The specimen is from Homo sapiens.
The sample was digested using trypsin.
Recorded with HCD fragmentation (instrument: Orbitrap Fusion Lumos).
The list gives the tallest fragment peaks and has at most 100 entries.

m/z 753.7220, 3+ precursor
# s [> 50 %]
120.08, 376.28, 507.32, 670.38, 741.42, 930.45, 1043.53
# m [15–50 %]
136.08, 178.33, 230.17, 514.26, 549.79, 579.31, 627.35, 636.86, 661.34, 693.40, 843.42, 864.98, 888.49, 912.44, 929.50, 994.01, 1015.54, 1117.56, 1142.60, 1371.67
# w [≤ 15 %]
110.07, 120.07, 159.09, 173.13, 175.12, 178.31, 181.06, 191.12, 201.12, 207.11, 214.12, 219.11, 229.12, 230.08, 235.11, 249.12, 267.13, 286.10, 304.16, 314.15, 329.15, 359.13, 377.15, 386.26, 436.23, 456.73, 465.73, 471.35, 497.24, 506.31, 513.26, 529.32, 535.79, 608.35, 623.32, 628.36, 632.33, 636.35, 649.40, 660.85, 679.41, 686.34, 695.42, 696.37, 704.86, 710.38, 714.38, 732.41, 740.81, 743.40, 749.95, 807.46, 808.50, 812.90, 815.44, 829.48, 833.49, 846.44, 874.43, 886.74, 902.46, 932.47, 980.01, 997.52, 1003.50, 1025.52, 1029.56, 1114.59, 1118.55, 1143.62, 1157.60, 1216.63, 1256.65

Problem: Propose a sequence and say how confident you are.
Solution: RLEDLSESIVNDFAYMK(+229.16) (prob. 0.99)

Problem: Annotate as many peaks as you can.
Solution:
  376.28 y1
  507.32 y2
  670.38 y3
  741.42 y4
  888.49 y5
  1117.56 y7
  1216.63 y8
  514.26 b4
  627.35 b5
  714.38 b6
  843.42 b7
  930.45 b8
  465.73 b8++
  1043.53 b9
  1142.60 b10
  1256.65 b11
  1371.67 b12
  686.34 b12++
  436.23 y5-NH3++
  191.12 b3-H2O++
  249.12 b4-NH3++
  696.37 b6-H2O
  912.44 b8-H2O
  456.73 b8-H2O++
  1025.52 b9-H2O
  513.26 b9-H2O++
  902.46 a8
  1015.54 a9
  173.13 LS-CO internal
  201.12 LS internal
  207.11 AY-CO internal
  214.12 VN internal
  219.11 FA internal
  229.12 DL internal
  230.08 ND internal
  235.11 AY internal
  329.15 VND internal
  377.15 NDF internal
  120.08 imm F
  136.08 imm Y
  230.17 cleaved tag

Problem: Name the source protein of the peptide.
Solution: Transmembrane emp24 domain-containing protein 10 (TMED10, P49755), residues 153 to 169.

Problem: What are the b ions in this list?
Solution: b4, b5, b6, b7, b8, b9, b10, b11 and b12.

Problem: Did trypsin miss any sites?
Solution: 1 missed, following R1.